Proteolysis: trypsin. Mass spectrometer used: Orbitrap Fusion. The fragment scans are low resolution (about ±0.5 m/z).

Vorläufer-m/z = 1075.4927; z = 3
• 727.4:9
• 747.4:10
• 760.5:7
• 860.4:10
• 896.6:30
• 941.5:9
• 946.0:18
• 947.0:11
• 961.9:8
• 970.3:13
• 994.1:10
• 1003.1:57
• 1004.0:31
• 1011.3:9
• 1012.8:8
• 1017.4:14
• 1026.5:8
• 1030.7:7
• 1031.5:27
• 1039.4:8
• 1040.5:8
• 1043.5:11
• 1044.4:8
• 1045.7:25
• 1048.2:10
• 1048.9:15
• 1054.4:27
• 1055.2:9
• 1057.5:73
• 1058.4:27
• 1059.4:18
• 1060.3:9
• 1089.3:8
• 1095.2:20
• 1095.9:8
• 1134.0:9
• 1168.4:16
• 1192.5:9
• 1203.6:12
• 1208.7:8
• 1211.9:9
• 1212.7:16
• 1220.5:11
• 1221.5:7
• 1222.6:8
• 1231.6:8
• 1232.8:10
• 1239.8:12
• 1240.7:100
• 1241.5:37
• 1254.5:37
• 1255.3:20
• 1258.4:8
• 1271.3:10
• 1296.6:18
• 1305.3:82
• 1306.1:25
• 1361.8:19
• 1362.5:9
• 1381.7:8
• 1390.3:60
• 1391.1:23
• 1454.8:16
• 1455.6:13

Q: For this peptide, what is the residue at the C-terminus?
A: R, arginine.

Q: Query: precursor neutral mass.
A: Mass (neutral) 3223.456 Da, computed as (m/z − 1.00728) × 3.

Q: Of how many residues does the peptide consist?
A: 32 amino acid residues.

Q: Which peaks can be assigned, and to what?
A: y(7) (747.4); y(8) (860.4); y(17)++ (896.6); y(18)++ (946.0); y(19)++ (1003.1); y(21)++ (1095.2); y(22)++ (1168.4); y(23)++ (1211.9); b(13) (1220.5); b(13) M+1 (1221.5); y(24)-H2O++ (1231.6); b(25)++ (1239.8); y(24)++ (1240.7); y(25)++ (1305.3); y(26)++ (1361.8); y(27)++ (1390.3); y(28)++ (1454.8)

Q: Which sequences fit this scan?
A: GGTTEGLEGSM(ox)AINVGNVDKSDSELNNEGSAR
Confidence: 0.99
Runners-up: none

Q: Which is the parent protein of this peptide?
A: Plasma membrane ascorbate-dependent reductase CYBRD1 (CYBRD1, A0A9L0RGX1), residues 290 to 321.

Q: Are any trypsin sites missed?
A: Missed after K20; count 1.